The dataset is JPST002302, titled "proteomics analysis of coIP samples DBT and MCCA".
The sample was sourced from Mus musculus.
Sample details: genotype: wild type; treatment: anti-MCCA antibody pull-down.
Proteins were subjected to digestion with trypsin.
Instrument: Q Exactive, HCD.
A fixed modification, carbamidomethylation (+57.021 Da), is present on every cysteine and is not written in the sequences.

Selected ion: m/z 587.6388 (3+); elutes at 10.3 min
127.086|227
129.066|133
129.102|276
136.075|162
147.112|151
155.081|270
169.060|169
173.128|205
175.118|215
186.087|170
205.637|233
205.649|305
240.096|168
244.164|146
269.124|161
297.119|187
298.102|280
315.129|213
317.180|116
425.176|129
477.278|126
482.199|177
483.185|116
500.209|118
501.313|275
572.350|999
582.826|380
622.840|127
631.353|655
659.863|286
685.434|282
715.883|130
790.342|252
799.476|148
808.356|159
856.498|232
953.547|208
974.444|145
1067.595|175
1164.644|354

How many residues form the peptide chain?
Peptide length = 18 residues.

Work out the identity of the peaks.
147.112 is y1 +K, 244.164 is y2 +P, 501.313 is y4 +TR, 572.350 is y5 +A, 685.434 is y6 +I, 799.476 is y7 +N, 856.498 is y8 +G, 953.547 is y9 +P, 477.278 is y9^2+, 1067.595 is y11 +GG, 1164.644 is y12 +P, 582.826 is y12^2+, 631.353 is y13^2+ +P, 659.863 is y14^2+ +G, 186.087 is b2 +QG, 315.129 is b3 +E, 500.209 is b5 +QG, 808.356 is b9, 129.102 is y1-H2O, 622.840 is y13-NH3^2+, 169.060 is b2-NH3, 297.119 is b3-H2O, 298.102 is b3-NH3, 425.176 is b4-H2O, 482.199 is b5-H2O, 483.185 is b5-NH3, 790.342 is b9-H2O, 127.086 is internal GP-CO, 155.081 is internal GP, 269.124 is internal PGN

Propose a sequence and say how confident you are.
QGEQGPPGGPGNIATRPK (0.99)

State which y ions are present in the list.
y1, y2, y4, y5, y6, y7, y8, y9, y11, y12, y13 and y14.

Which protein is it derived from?
Muscular LMNA-interacting protein (Mlip, Q5FW52), residues 139 to 156.